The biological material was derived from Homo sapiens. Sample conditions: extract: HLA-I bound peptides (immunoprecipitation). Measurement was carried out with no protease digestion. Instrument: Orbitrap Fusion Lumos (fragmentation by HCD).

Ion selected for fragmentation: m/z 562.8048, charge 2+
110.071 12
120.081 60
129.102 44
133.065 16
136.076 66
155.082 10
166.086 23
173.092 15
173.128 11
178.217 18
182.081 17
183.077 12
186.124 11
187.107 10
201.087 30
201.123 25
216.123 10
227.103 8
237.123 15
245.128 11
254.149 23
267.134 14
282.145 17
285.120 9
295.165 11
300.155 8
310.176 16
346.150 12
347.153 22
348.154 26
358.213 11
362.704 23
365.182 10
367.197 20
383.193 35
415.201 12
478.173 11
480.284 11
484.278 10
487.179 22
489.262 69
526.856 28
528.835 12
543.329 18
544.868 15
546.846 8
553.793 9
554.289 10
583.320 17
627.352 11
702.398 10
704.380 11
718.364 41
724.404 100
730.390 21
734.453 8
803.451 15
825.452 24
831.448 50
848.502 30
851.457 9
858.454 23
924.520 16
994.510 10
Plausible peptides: {"EAVTPFLGKY": 0.99}
Modified residues: none
Elemental formula: C54H81N11O15
Precursor mass error: +3.3 ppm
Cleavages seen: 8 of 9
Precursor neutral mass: 1123.595 Da
Order taken from the database: E1-A2
Ion assignments: {"120.081": "imm F", "136.076": "imm Y", "173.092": "a2", "182.081": "y1", "183.077": "b2-H2O", "201.087": "b2", "282.145": "b3-H2O", "300.155": "b3", "310.176": "y2", "358.213": "internal PFL", "362.704": "y6 2+", "367.197": "y3", "383.193": "b4-H2O", "480.284": "y4", "543.329": "internal PFLGK", "553.793": "precursor-H2O 2+", "554.289": "precursor-NH3 2+", "627.352": "y5", "724.404": "y6", "825.452": "y7", "924.520": "y8"}